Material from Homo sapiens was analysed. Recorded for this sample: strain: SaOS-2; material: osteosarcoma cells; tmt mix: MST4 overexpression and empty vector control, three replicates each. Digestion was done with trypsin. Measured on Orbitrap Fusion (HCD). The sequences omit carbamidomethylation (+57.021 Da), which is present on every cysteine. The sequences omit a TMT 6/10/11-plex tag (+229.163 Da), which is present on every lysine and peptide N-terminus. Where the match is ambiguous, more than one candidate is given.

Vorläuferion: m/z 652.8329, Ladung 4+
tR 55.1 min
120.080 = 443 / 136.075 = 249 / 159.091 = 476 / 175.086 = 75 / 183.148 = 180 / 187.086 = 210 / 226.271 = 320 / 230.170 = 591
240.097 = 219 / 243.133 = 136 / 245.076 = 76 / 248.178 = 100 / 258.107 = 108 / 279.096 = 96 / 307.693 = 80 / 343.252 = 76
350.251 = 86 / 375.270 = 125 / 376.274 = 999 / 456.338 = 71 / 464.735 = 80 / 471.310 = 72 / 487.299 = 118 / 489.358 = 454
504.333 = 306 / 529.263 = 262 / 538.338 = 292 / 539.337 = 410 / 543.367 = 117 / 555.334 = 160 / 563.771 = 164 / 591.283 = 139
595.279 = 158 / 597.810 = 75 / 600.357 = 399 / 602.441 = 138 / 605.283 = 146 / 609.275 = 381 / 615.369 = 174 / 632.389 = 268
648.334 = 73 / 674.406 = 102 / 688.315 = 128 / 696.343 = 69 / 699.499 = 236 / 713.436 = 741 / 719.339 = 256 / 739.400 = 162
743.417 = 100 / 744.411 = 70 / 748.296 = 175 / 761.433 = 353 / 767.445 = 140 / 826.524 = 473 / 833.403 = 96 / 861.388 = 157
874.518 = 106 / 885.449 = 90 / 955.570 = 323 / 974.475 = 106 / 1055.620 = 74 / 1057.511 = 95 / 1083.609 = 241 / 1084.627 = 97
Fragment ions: 376.274 = y1 +K | 489.358 = y2 +L | 602.441 = y3 +L | 699.499 = y4 +P | 350.251 = y4^2 | 343.252 = b1 +L | 464.735 = b6^2 | 1057.511 = b7 +E | 529.263 = b7^2 | 609.275 = b8^2 +C | 648.334 = prec-H2O^4 | 120.080 = imm. F | 136.075 = imm. Y | 159.091 = imm. W | 230.170 = intact tag
Assignment: LFHEDGECWVYDEPLLK
ID confidence: very strong
Modified residues: only the fixed ones | Calculated monoisotopic mass: 2607.3085 Da | Mass error: -2.3 ppm | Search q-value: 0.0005 | Source protein: Oxysterol-binding protein-related protein 9 (OSBPL9, Q96SU4) | Location: 713-729 | Organism: Homo sapiens | Neutral mass: 2607.302 Da | Order not fixed by the main ion series: F2-G6, W9-E13